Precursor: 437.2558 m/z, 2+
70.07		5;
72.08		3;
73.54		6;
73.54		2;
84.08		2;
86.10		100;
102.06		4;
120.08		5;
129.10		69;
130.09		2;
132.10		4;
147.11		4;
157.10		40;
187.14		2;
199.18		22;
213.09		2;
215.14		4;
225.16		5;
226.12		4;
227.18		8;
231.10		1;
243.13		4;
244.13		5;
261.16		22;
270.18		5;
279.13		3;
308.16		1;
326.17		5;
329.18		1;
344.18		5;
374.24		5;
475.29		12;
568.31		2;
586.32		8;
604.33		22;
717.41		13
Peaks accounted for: y1 at 147.11, y2 at 261.16, y3 at 374.24, y4 at 475.29, y5 at 604.33, y6 at 717.41, b1 at 157.10, b2 at 270.18, y1-NH3 at 130.09, y2-NH3 at 244.13, y5-H2O at 586.32, a1 at 129.10, internal-TI-CO at 187.14, internal-ET-H2O at 213.09, internal-TI at 215.14, internal-ET at 231.10, internal-LET-H2O at 326.17, internal-TIN at 329.18, internal-LET at 344.18, immonium K-NH3 at 84.08, immonium L/I at 86.10, immonium E at 102.06
What it could be: {"[+43.0058]-LLETINK": "85%", "another sequence or form": "15%"}
Molecular formula: C38H68N10O13
Mass error: +0.4 ppm
Explained intensity: 82%
Backbone bonds with an ion: 6 of 6
Observed mass: 872.497 Da
Residues whose order the peaks leave open: none

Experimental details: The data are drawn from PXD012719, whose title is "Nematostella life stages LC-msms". The sample derives from Nematostella vectensis. The protease used was trypsin. MS instrument: Q Exactive. Peaks come from MaxQuant's processed lists, in which most multiply charged fragments are given as 1+.